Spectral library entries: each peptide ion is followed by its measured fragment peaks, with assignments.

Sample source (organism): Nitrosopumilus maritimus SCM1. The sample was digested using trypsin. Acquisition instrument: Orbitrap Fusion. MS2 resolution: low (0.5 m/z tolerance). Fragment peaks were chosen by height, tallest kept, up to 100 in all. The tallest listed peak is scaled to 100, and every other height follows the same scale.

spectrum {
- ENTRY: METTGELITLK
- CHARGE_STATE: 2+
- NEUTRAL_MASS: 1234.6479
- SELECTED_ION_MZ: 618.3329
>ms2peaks
> 975.6 Th / 100 "y9"
> 233.1 Th / 82 "a2"
> 976.6 Th / 77 "y9 iso1"
> 261.1 Th / 71 "b2"
> 773.5 Th / 52 "y7"
> 874.6 Th / 48 "y8"
> 361.3 Th / 42 "y3"
> 188.0 Th / 29
> 1104.7 Th / 27 "y10"
> 774.5 Th / 26 "y7 iso1"
> 875.6 Th / 23 "y8 iso1"
> 1105.7 Th / 21 "y10 iso1"
> 362.2 Th / 20 "b3"
> 587.4 Th / 20 "y5"
> 696.4 Th / 18
> 474.4 Th / 16 "y4"
> 716.5 Th / 14 "y6"
> 147.1 Th / 13 "y1"
> 260.2 Th / 13 "y2"
> 1086.7 Th / 11 "y10-18"
> 185.1 Th / 11
> 1087.7 Th / 11
> 609.4 Th / 10 "p-18(2+)"
> 479.3 Th / 9 "y9-18(2+)"
> 130.1 Th / 9 "y1-17"
> 243.1 Th / 9 "b2-18"
> 170.0 Th / 8
> 401.2 Th / 8
> 427.2 Th / 8
> 215.1 Th / 8
> 514.3 Th / 8
> 609.9 Th / 7
> 445.2 Th / 7 "b4-18"
> 698.4 Th / 7
> 234.1 Th / 7
> 502.2 Th / 7 "b5-18"
> 697.4 Th / 7
> 244.2 Th / 6
> 203.1 Th / 6
> 344.2 Th / 6
> 600.4 Th / 6
> 484.2 Th / 6
> 615.3 Th / 6
> 957.6 Th / 6 "y9-18"
> 175.2 Th / 6
> 262.1 Th / 6
> 588.4 Th / 6 "y5 iso1"
> 457.3 Th / 5 "y4-17"
> 680.4 Th / 5
> 470.3 Th / 5
> 717.5 Th / 5 "y6 iso1"
> 597.4 Th / 5
> 470.8 Th / 5
> 129.1 Th / 5 "y1-18"
> 288.2 Th / 5
> 213.1 Th / 5
> 827.5 Th / 5
> 600.9 Th / 5
> 939.7 Th / 4
> 159.1 Th / 4
> 475.3 Th / 4 "y4 iso1"
> 940.6 Th / 4
> 300.2 Th / 4
> 811.5 Th / 4
> 958.6 Th / 4
> 363.1 Th / 4 "b3 iso1"
> 613.3 Th / 4
> 812.5 Th / 4
> 187.1 Th / 4
> 242.2 Th / 4
> 829.6 Th / 4
> 231.1 Th / 4
> 457.8 Th / 4
> 744.4 Th / 4 "b7-18"
> 585.5 Th / 4
> 931.5 Th / 3
> 808.5 Th / 3
> 298.2 Th / 3
> 189.1 Th / 3
> 399.3 Th / 3
> 1068.6 Th / 3
> 326.1 Th / 3
> 437.9 Th / 3
> 579.3 Th / 3
> 479.8 Th / 3
> 857.4 Th / 3 "b8-18"
> 438.3 Th / 3
> 467.2 Th / 3
> 809.5 Th / 3
> 977.2 Th / 3
> 318.1 Th / 3
> 140.1 Th / 3
> 535.4 Th / 3
> 167.0 Th / 3
> 793.5 Th / 3
> 856.5 Th / 3
> 314.1 Th / 3
> 119.7 Th / 2
> 198.1 Th / 2
> 773.2 Th / 2
}
Certainty: secure

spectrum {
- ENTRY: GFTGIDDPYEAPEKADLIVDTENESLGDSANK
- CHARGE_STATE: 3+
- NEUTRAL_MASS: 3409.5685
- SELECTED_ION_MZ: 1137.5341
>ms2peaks
> 1379.7 Th / 100 "y13"
> 1468.7 Th / 89
> 1385.2 Th / 85
> 1385.7 Th / 81
> 1436.2 Th / 77
> 1264.6 Th / 76 "y12"
> 1353.7 Th / 74
> 1353.2 Th / 73 "y25(2+)"
> 511.3 Th / 71
> 1478.6 Th / 70 "y14"
> 1435.2 Th / 69
> 1435.8 Th / 67
> 591.4 Th / 65 "y6 or b6"
> 986.6 Th / 61
> 493.3 Th / 57
> 1171.6 Th / 54
> 1479.8 Th / 53 "y14 iso1"
> 1062.4 Th / 52
> 791.3 Th / 51 "y8"
> 1034.6 Th / 48 "y10"
> 419.2 Th / 48 "y4"
> 838.5 Th / 48
> 1436.8 Th / 47
> 1354.2 Th / 45
> 1384.7 Th / 41
> 363.2 Th / 40 "b4"
> 1163.5 Th / 39 "y11"
> 808.5 Th / 38
> 841.5 Th / 38
> 244.2 Th / 38
> 719.5 Th / 38
> 1164.6 Th / 37
> 501.3 Th / 37
> 987.0 Th / 36
> 1437.8 Th / 36
> 467.3 Th / 36
> 767.5 Th / 36
> 1410.7 Th / 36 "y26(2+) or b26(2+)"
> 1469.1 Th / 36
> 1573.8 Th / 34 "b15-18 or y15-18"
> 476.2 Th / 34 "b5"
> 1437.2 Th / 33
> 1126.6 Th / 33
> 1319.7 Th / 33
> 1380.7 Th / 32 "y13 iso1"
> 1171.1 Th / 32
> 1446.2 Th / 32
> 986.1 Th / 32
> 937.5 Th / 31
> 1227.6 Th / 31
> 1001.4 Th / 31
> 689.4 Th / 31
> 1438.8 Th / 31
> 830.4 Th / 30
> 345.2 Th / 30 "b4-18"
> 987.5 Th / 30
> 1468.3 Th / 30 "y27(2+)"
> 704.4 Th / 30 "y7"
> 688.3 Th / 30 "b7-18"
> 311.1 Th / 29
> 1265.6 Th / 29 "y12 iso1"
> 1386.2 Th / 29
> 483.3 Th / 29
> 416.3 Th / 29
> 756.4 Th / 28
> 502.3 Th / 28
> 529.4 Th / 28
> 1124.2 Th / 28
> 654.4 Th / 27
> 1123.1 Th / 27 "y21(2+)"
> 1441.9 Th / 27
> 398.2 Th / 27
> 1158.6 Th / 26 "y22(2+)"
> 958.6 Th / 26
> 706.3 Th / 26 "b7"
> 1629.9 Th / 26
> 261.2 Th / 26 "y2"
> 1972.1 Th / 26
> 1029.3 Th / 26
> 719.9 Th / 26
> 981.6 Th / 26
> 349.2 Th / 26
> 1156.7 Th / 25
> 390.3 Th / 25
> 921.5 Th / 25
> 728.3 Th / 25
> 924.0 Th / 25
> 1515.7 Th / 25
> 891.5 Th / 25
> 512.4 Th / 25
> 796.9 Th / 24
> 1087.4 Th / 24
> 757.4 Th / 24
> 707.4 Th / 24
> 914.4 Th / 24
> 1190.6 Th / 24
> 1554.3 Th / 24
> 1084.0 Th / 24
> 1061.5 Th / 24
> 1173.1 Th / 24
}
Certainty: secure

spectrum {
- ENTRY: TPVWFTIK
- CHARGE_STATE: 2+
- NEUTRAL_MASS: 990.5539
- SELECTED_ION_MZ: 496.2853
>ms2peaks
> 694.5 Th / 100 "y5"
> 445.8 Th / 72 "y7(2+)"
> 793.5 Th / 56 "y6"
> 446.3 Th / 52
> 695.4 Th / 47 "y5 iso1"
> 120.1 Th / 43 "imm(F)"
> 169.2 Th / 40
> 147.2 Th / 38 "y1"
> 171.1 Th / 36 "a2"
> 794.5 Th / 33 "y6 iso1"
> 129.2 Th / 30 "y1-18"
> 508.4 Th / 30 "y4"
> 199.1 Th / 26 "b2"
> 197.1 Th / 24
> 130.1 Th / 23
> 361.3 Th / 20 "y3"
> 890.6 Th / 18 "y7"
> 260.2 Th / 14 "y2"
> 298.3 Th / 14 "b3"
> 891.6 Th / 13
> 550.4 Th / 13
> 551.3 Th / 12
> 523.3 Th / 11
> 435.3 Th / 11
> 221.2 Th / 11
> 417.2 Th / 11
> 286.2 Th / 10
> 530.3 Th / 10
> 159.1 Th / 10 "imm(W)"
> 175.1 Th / 9
> 187.2 Th / 9
> 235.2 Th / 9
> 334.2 Th / 9
> 110.1 Th / 9
> 631.4 Th / 9 "b5"
> 549.3 Th / 9
> 136.1 Th / 9
> 383.2 Th / 8
> 155.1 Th / 8
> 613.4 Th / 8 "b5-18"
> 516.3 Th / 7
> 176.1 Th / 7
> 403.2 Th / 7
> 153.1 Th / 7
> 484.3 Th / 6 "b4"
> 490.4 Th / 6 "y4-18"
> 487.3 Th / 6
> 509.4 Th / 6 "y4 iso1"
> 487.8 Th / 6
> 534.3 Th / 6
> 200.2 Th / 6
> 343.2 Th / 6 "y3-18"
> 650.4 Th / 6
> 181.1 Th / 6 "b2-18"
> 280.2 Th / 6 "b3-18"
> 714.4 Th / 6 "b6-18"
> 304.2 Th / 6
> 249.1 Th / 6
> 104.1 Th / 6
> 677.5 Th / 5 "y5-17"
> 127.2 Th / 5
> 552.4 Th / 5
> 811.4 Th / 5
> 102.1 Th / 5
> 651.4 Th / 5
> 173.2 Th / 5
> 397.3 Th / 5
> 405.2 Th / 5
> 474.8 Th / 5
> 456.3 Th / 5 "a4"
> 461.8 Th / 5
> 331.2 Th / 5
> 649.5 Th / 5
> 445.4 Th / 5
> 342.2 Th / 5
> 436.2 Th / 5
> 290.1 Th / 5
> 433.2 Th / 5
> 502.4 Th / 5
> 601.3 Th / 5
> 460.3 Th / 5
> 201.2 Th / 5
> 244.1 Th / 5
> 603.4 Th / 5
> 475.2 Th / 5
> 462.3 Th / 5
> 349.2 Th / 5
> 219.1 Th / 5
> 635.4 Th / 5
> 646.4 Th / 5
> 461.2 Th / 5
> 247.2 Th / 4
> 344.2 Th / 4
> 523.8 Th / 4
> 477.3 Th / 4
> 318.2 Th / 4
> 157.1 Th / 4
> 231.1 Th / 4
> 198.2 Th / 4
> 121.1 Th / 4
}
Certainty: secure

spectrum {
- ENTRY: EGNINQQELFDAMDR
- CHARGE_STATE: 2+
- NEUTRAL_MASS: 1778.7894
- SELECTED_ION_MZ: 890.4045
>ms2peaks
> 1366.7 Th / 100 "y11"
> 1124.6 Th / 76 "y9"
> 301.2 Th / 59 "b3"
> 754.3 Th / 58 "y6"
> 996.5 Th / 56 "y8"
> 867.5 Th / 55 "y7"
> 607.3 Th / 52 "y5"
> 492.3 Th / 52 "y4"
> 1252.6 Th / 41 "y10"
> 1367.7 Th / 39
> 283.1 Th / 34 "b3-18"
> 368.2 Th / 31
> 639.3 Th / 26 "b6-17"
> 1125.6 Th / 25 "y9 iso1"
> 175.1 Th / 25 "y1"
> 290.2 Th / 22 "y2"
> 1349.6 Th / 21 "y11-17"
> 997.5 Th / 20 "y8 iso1"
> 755.4 Th / 20 "y6 iso1"
> 386.2 Th / 19 "a4"
> 1235.6 Th / 19 "y10-17"
> 1107.6 Th / 19 "y9-17"
> 421.3 Th / 18 "y3"
> 638.4 Th / 18 "b6-18"
> 826.5 Th / 17
> 1510.8 Th / 16
> 868.5 Th / 15
> 1253.6 Th / 15 "y10 iso1"
> 1344.7 Th / 15
> 511.3 Th / 14 "b5-17"
> 369.2 Th / 14
> 169.0 Th / 12 "b2-18"
> 302.1 Th / 12
> 414.2 Th / 12 "b4"
> 243.2 Th / 12
> 284.1 Th / 11
> 396.1 Th / 11
> 1307.7 Th / 11
> 1345.6 Th / 11
> 493.3 Th / 11 "y4 iso1"
> 656.3 Th / 10 "b6"
> 873.4 Th / 10
> 351.2 Th / 10
> 895.4 Th / 10 "b8-18"
> 371.2 Th / 10
> 1108.6 Th / 10 "y9-17 iso1"
> 766.5 Th / 9 "b7-18"
> 345.2 Th / 9
> 868.0 Th / 9
> 1194.7 Th / 9
> 621.4 Th / 9
> 1511.8 Th / 9
> 510.2 Th / 9 "b5-18"
> 1106.6 Th / 9 "y9-18"
> 483.3 Th / 8
> 822.4 Th / 8
> 528.3 Th / 8 "b5"
> 882.4 Th / 8
> 185.1 Th / 8
> 932.5 Th / 8
> 1332.7 Th / 8
> 187.1 Th / 8 "b2"
> 672.9 Th / 8
> 604.5 Th / 8
> 500.3 Th / 8 "a5"
> 1234.7 Th / 8 "y10-18"
> 765.4 Th / 8
> 448.2 Th / 8
> 466.4 Th / 8
> 1280.6 Th / 8
> 229.1 Th / 8
> 1236.6 Th / 7 "y10-17 iso1"
> 767.4 Th / 7
> 1377.6 Th / 7
> 880.6 Th / 7
> 1331.6 Th / 7 "a12"
> 966.6 Th / 7
> 747.4 Th / 7
> 512.2 Th / 7
> 878.4 Th / 7
> 186.1 Th / 7
> 1046.5 Th / 7
> 749.4 Th / 7
> 494.2 Th / 7
> 1367.3 Th / 7
> 228.2 Th / 7
> 474.3 Th / 7 "y4-18"
> 673.3 Th / 7
> 465.3 Th / 7
> 226.1 Th / 7
> 849.6 Th / 7 "y7-18"
> 978.5 Th / 6 "y8-18"
> 244.1 Th / 6
> 904.4 Th / 6
> 911.5 Th / 6
> 678.4 Th / 6
> 622.3 Th / 6
> 965.5 Th / 6
> 415.2 Th / 6
> 403.2 Th / 6 "y3-18"
}
Certainty: secure